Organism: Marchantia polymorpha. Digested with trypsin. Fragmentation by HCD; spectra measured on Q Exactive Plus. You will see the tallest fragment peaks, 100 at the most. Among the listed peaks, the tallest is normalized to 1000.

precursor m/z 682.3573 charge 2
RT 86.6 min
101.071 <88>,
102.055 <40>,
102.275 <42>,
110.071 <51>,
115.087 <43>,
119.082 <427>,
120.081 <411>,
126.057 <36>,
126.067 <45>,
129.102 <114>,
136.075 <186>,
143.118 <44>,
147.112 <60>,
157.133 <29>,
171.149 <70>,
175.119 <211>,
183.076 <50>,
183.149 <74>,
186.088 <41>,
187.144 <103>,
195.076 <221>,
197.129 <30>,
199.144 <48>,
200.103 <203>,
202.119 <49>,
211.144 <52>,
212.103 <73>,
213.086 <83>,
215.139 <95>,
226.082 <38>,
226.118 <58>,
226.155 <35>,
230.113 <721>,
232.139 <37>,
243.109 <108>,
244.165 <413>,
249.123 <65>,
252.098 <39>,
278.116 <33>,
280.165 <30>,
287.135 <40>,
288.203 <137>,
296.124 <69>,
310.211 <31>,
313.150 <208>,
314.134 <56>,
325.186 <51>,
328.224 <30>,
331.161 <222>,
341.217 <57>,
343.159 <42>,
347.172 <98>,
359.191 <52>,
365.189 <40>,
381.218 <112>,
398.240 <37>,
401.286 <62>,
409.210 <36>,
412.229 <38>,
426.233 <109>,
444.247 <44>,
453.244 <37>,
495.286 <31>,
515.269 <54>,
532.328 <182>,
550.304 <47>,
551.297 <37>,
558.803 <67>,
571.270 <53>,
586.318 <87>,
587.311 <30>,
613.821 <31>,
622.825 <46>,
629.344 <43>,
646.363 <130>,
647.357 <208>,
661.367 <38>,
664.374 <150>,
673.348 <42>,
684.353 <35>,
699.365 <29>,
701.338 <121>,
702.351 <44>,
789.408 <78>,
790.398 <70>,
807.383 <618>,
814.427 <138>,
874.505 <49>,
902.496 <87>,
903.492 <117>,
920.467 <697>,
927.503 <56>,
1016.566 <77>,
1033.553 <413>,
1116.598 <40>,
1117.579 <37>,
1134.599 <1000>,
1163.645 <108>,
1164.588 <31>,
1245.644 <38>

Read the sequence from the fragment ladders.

A neutral mass of 1362.700 Da follows from the precursor at m/z 682.3573 with charge 2+.

The y series goes from the C-terminus, and its starting value is water plus a proton (19.018):
y1 175.119: +156.101 = R
y2 288.203: +113.084 = L/I
y3 401.286: +113.083 = L/I
y4 532.328: +131.042 = M
y5 647.357: +115.029 = D
y6 807.383: +160.026 = C(+57.02)
y7 920.467: +113.084 = L/I
y8 1033.553: +113.086 = L/I
y9 1134.599: +101.046 = T
Remainder from the last y ion to MH+: 229.11 = a gap that could be Q + T

b ions: N-terminus first, starting mass one proton (1.007):
b2 230.113: +229.106 = a gap that could be Q + T
b3 331.161: +101.048 = T
b4 444.247: +113.086 = L/I

Partial sequence: [229.106]TLLC(cam)DMLLR. L stands for leucine or isoleucine, which have the same mass.

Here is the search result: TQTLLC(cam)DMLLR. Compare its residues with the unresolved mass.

229.106 Da is TQ, whose residues add up to 229.106.
Its calculated mass is 1362.700 Da, and the precursor gives 1362.700.

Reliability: 99%
Peak assignments: 101.071 imm Q; 175.119 y1; 187.144 internal-TL-CO; 197.129 internal-TL-H2O; 202.119 a2; 212.103 b2-H2O; 213.086 b2-NH3; 215.139 internal-TL; 230.113 b2; 288.203 y2; 310.211 internal-TLL-H2O; 313.150 b3-H2O; 314.134 b3-NH3; 328.224 internal-TLL; 331.161 b3; 401.286 y3; 426.233 b4-H2O; 444.247 b4; 532.328 y4; 558.803 y9-H2O 2+; 622.825 y10-H2O 2+; 629.344 y5-H2O; 647.357 y5; 673.348 p-H2O 2+; 807.383 y6; 920.467 y7; 1033.553 y8; 1116.598 y9-H2O; 1117.579 y9-NH3; 1134.599 y9